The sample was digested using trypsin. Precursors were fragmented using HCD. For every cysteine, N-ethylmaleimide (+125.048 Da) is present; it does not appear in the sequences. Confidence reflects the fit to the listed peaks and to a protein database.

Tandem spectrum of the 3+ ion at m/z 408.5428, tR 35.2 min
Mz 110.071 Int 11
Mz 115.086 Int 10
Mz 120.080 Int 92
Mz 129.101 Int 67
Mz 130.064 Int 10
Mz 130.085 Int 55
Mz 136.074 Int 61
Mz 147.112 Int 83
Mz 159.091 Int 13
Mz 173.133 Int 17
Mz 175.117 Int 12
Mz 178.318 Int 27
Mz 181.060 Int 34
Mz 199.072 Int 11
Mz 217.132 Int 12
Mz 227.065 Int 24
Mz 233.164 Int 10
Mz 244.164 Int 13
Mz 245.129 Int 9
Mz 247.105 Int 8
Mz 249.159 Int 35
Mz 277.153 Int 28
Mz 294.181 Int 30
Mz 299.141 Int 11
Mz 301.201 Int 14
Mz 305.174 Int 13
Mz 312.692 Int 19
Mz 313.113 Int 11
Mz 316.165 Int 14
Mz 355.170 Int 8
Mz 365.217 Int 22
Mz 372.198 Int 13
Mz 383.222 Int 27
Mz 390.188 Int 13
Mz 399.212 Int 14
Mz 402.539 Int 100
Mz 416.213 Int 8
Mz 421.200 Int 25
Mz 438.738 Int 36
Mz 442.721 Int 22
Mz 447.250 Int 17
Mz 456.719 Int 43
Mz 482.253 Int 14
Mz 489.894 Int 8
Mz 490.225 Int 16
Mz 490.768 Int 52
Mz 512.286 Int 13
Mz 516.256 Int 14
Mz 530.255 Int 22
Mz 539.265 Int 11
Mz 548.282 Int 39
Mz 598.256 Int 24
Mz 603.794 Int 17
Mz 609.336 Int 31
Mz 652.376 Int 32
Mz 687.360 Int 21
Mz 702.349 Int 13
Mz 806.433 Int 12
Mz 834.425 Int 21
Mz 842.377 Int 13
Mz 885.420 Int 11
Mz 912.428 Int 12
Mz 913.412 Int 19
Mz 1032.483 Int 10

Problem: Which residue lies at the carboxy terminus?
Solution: The residue is lysine (K).

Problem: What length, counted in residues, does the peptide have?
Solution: 10 amino acid residues.

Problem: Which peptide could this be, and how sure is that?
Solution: QDSQRPFAFK
Certainty: 99%

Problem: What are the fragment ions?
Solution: 402.54 [parent-H2O³⁺], 120.08 [Imm-F], 147.11 [y1], 129.10 [y1-H2O], 130.09 [y1-NH3], 490.77 [y8²⁺], 456.72 [b8-H2O²⁺], 548.28 [y9²⁺], 438.74 [y7-NH3²⁺], 609.34 [y5], 294.18 [y2], 277.15 [y2-NH3], 383.22 [y6²⁺], 421.20 [b7-H2O²⁺], 227.07 [b2-NH3], 598.26 [b5-NH3], 365.22 [y3], 530.26 [b9-H2O²⁺], 913.41 [b8-NH3], 447.25 [y7²⁺], 316.17 [int. PFA], 482.25 [y8-NH3²⁺], 305.17 [y5²⁺], 842.38 [b7-NH3], 512.29 [y4], 372.20 [int. SQR], 217.13 [int. PF-CO], 912.43 [b8-H2O], 299.14 [b5-H2O²⁺], 539.27 [b9²⁺], 313.11 [b3-H2O], 245.13 [int. PF]

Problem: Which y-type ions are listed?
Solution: y1, y2, y3, y4, y5, y6, y7, y8 and y9.